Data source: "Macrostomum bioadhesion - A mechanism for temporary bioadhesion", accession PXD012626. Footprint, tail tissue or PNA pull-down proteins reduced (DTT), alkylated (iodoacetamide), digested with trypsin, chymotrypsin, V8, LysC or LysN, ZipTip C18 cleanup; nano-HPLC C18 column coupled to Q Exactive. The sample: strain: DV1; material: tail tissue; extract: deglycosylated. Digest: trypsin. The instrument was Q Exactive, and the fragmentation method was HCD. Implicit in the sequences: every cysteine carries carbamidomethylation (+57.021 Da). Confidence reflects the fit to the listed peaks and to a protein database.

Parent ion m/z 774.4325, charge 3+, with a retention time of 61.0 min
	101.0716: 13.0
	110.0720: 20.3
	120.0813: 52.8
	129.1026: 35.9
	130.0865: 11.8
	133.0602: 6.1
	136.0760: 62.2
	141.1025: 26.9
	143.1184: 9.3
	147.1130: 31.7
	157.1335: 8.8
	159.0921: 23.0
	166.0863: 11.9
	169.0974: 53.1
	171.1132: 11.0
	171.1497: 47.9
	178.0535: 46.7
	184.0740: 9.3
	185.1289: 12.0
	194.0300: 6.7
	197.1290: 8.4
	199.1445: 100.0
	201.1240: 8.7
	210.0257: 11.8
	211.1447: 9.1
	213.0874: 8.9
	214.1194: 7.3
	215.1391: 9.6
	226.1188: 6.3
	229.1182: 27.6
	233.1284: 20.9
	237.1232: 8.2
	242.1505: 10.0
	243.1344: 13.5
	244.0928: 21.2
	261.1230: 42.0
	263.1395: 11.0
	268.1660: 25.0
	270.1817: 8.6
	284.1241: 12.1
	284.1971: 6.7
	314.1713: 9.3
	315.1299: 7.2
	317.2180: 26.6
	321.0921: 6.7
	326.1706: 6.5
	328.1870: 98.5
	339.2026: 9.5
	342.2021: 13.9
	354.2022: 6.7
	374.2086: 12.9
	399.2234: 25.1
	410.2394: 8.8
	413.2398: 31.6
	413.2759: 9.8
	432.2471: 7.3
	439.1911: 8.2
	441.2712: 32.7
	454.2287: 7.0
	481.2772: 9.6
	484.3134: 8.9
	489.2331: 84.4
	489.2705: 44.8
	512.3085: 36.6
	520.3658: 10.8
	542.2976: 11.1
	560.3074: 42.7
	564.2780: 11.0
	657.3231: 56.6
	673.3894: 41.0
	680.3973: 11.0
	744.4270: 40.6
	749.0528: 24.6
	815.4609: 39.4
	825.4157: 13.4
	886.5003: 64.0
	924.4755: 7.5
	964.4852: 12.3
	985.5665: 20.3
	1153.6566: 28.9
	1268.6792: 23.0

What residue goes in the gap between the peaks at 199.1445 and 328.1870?
Between the peaks lies a gap of 129.0425, matching glutamate (E), for which the residue mass is 129.0426.

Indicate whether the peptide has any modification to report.
Modifications to report: none.

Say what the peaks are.
147.1130 [y1+], 317.2180 [y3+], 432.2471 [y4+], 489.2705 [y5+], 560.3074 [y6+], 673.3894 [y7+], 744.4270 [y8+], 815.4609 [y9+], 886.5003 [y10+], 985.5665 [y11+], 1153.6566 [y13+], 1268.6792 [y14+], 199.1445 [b2+], 328.1870 [b3+], 441.2712 [b4+], 512.3085 [b5+], 680.3973 [b7+], 129.1026 [y1-H2O+], 130.0865 [y1-NH3+], 542.2976 [y6-H2O+], 171.1497 [a2+], 413.2759 [a4+], 484.3134 [a5+], 141.1025 [internal-AP-CO], 143.1184 [internal-AV-CO], 157.1335 [internal-IA-CO], 169.0974 [internal-AP], 171.1132 [internal-AV], 185.1289 [internal-IA], 201.1240 [internal-VE-CO], 213.0874 [internal-DP], 214.1194 [internal-AAA], 215.1391 [internal-EI-CO], 229.1182 [internal-VE], 233.1284 [internal-PY-CO], 242.1505 [internal-AVA], 243.1344 [internal-EI], 244.0928 [internal-AGD], 261.1230 [internal-PY], 268.1660 [internal-PAV], 284.1241 [internal-DPA], 314.1713 [internal-EIA], 315.1299 [internal-AGDA], 326.1706 [internal-LDP], 339.2026 [internal-PAVA], 342.2021 [internal-VEI], 374.2086 [internal-PYL], 410.2394 [internal-PAVAA], 413.2398 [internal-VEIA], 481.2772 [internal-PAVAAA], 489.2331 [internal-PYLD], 657.3231 [internal-PAPYLD], 136.0760 [imm. Y]

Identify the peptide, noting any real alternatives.
VVEIAPAPYLDPAVAAAIAGDAVK
Match confidence: almost certain

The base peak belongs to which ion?
m/z 199.1445 corresponds to b2+, i.e. the first 2 residues (VV), charge 1+.